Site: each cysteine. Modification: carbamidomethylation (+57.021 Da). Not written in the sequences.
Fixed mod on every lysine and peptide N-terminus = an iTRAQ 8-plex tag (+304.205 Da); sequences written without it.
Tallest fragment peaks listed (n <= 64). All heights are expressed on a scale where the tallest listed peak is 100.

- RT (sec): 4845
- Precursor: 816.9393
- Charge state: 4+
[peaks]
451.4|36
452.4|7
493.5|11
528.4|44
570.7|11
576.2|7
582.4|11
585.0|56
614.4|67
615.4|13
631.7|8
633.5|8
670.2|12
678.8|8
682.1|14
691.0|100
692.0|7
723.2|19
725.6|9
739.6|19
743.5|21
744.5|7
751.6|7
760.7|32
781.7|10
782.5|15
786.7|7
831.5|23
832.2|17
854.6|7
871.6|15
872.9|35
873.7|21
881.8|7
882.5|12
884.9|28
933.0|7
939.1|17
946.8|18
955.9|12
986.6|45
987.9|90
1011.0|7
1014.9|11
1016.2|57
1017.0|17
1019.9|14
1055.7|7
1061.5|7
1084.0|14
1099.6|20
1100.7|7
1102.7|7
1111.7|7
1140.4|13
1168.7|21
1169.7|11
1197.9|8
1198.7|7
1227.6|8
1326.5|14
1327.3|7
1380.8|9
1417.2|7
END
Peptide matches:
  IHVQGTDLPDPIATFQQLDQEYK (99%)
PTMs: only the fixed ones; Elemental formula: C133[13C]14H230N36[15N]2O45; Calculated monoisotopic mass: 3263.7288 Da; Mass error: -0.2 ppm; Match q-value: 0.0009; Observed mass: 3263.728 Da; Order not shown by the fragments: I1-Q4, G5-D7, I12-A13, T14-F15
Marked peaks:
ion	m/z
y1	451.4
y2	614.4
y3	743.5
y4	871.6
y5	986.6
y6	1099.6
y7	1227.6
b4	782.5
b7	1055.7
b7++	528.4
b8	1168.7
b8++	585.0
b9++	633.5
b10	1380.8
b10++	691.0
b11++	739.6
b13++	831.5
b15++	955.9
b16++	1019.9
b17++	1084.0
b18++	1140.4
b19++	1197.9
b21++	1326.5
y4-NH3	854.6
b14-H2O++	872.9
y1 isotope	452.4
y2 isotope	615.4
y3 isotope	744.5
y6 isotope	1100.7
b8 isotope	1169.7

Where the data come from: Source organism: Rattus rattus. Sample conditions: material: INS-1E insulinoma cells; strain: INS-1E. Digestion of the proteins employed trypsin. Instrument: LTQ Orbitrap Velos, CID. Fragments were measured at unit resolution, so match them within 0.5 m/z.